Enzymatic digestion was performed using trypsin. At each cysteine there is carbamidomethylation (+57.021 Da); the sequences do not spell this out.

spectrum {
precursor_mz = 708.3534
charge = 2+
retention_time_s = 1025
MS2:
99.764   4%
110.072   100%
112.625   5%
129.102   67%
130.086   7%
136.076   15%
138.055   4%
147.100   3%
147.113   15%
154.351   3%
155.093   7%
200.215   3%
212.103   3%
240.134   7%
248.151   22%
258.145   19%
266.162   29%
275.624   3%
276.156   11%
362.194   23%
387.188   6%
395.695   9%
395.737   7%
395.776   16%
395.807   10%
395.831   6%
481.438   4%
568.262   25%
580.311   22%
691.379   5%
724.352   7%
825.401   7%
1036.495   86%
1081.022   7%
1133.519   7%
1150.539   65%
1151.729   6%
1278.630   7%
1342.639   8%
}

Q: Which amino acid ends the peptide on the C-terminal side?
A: Lysine, K.

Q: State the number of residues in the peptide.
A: Length: 12 residues.

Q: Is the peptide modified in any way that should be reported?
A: The answer is no.

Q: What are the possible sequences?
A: HKNPNTGVYEEK (99%)

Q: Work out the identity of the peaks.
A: immonium H at 110.072, y1-H2O at 129.102, y1-NH3 at 130.086, immonium Y at 136.076, y1 at 147.113, internal-NP at 212.103, b2-H2O at 248.151, y2-H2O at 258.145, b2 at 266.162, y2 at 276.156, b3-H2O at 362.194, y3-H2O at 387.188, y4 at 568.262, y6 at 724.352, y7 at 825.401, y9 at 1036.495, y10-NH3 at 1133.519, y10 at 1150.539, y11 at 1278.630

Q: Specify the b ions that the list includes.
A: b2.

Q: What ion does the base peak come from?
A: The ion immonium H gives the peak at m/z 110.072; it corresponds to the immonium ion of histidine.

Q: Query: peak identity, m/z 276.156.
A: It is y2 at m/z 276.156: the last 2 residues (EK), charge 1+.